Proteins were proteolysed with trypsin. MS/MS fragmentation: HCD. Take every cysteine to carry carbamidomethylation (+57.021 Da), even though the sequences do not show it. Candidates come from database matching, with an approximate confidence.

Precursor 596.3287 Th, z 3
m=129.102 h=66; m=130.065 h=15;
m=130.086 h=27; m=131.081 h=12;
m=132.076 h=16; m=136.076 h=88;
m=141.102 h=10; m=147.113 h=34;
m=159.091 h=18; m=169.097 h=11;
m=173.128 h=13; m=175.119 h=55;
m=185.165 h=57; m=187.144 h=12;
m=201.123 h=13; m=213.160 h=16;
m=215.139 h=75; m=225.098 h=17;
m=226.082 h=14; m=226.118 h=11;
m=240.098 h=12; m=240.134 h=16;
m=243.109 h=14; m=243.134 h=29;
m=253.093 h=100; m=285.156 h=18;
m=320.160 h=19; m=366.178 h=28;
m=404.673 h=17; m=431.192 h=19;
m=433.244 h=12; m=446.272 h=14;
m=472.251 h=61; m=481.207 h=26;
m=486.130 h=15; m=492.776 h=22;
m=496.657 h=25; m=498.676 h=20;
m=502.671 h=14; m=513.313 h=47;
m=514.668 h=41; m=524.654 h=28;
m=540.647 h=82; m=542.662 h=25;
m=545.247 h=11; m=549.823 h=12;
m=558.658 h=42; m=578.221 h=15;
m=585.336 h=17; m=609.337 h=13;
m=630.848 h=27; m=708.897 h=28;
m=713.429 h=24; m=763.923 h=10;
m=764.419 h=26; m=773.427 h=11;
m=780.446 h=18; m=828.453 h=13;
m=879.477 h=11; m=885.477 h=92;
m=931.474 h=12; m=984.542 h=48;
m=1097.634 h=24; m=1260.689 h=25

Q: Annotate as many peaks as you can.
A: 175.119 = y1, 472.251 = y4, 585.336 = y5, 713.429 = y6, 828.453 = y7, 885.477 = y8, 984.542 = y9, 492.776 = y9++, 1097.634 = y10, 1260.689 = y11, 630.848 = y11++, 708.897 = y13++, 243.134 = b2, 763.923 = y14-H2O++, 764.419 = y14-NH3++, 215.139 = a2, 285.156 = internal-QGV, 320.160 = internal-GVY, 433.244 = internal-GVYL, 136.076 = immonium Y

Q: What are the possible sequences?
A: IEQGVYLVGDKLPAER
Match confidence: confident

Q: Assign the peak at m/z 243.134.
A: m/z 243.134 is identified as b2, representing the first 2 residues (IE), charge 1+.

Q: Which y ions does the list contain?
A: y1, y4, y5, y6, y7, y8, y9, y10, y11 and y13.